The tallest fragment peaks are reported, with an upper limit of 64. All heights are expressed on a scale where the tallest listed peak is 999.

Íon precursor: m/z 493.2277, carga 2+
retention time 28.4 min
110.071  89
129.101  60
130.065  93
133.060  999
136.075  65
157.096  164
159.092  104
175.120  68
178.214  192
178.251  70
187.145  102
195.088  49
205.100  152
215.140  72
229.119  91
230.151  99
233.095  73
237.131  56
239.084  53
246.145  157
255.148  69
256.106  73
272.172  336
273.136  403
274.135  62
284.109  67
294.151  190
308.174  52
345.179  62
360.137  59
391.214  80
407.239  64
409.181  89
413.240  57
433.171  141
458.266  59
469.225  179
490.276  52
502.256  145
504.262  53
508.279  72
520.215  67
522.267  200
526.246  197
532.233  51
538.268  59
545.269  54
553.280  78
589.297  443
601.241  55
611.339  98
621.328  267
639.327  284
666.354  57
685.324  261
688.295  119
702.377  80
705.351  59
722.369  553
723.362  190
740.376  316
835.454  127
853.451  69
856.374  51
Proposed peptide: NWYLDM[+15.9949]K [98%]
Formula: C45H64N10O13S
Theoretical neutral mass: 984.4375 Da
Precursor mass error: +3.4 ppm
Share of listed intensity explained: 21%
Bonds covered: 4 of 6
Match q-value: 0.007
Protein: Uncharacterized protein (I4F81_007035, A0ACC3C3F5)
Position in protein: 249-255
Stretches of unproven order: N1-W2, M6-K7
Peak annotations:
129.101  y1-H2O
136.075  Imm-Y
159.092  Imm-W
230.151  y2-CH4SO
273.136  a2
284.109  b2-NH3
294.151  y2
345.179  y3-CH4SO
409.181  y3
522.267  y4
621.328  y5-CH4SO
685.324  y5

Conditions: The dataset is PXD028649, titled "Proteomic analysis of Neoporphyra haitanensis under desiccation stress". The origin of the sample is Pyropia haitanensis. Conditions of this sample: material: thalli; treatment: hydrated (control). Digestion was done with trypsin. MS instrument: Orbitrap Fusion Lumos | fragmentation: HCD.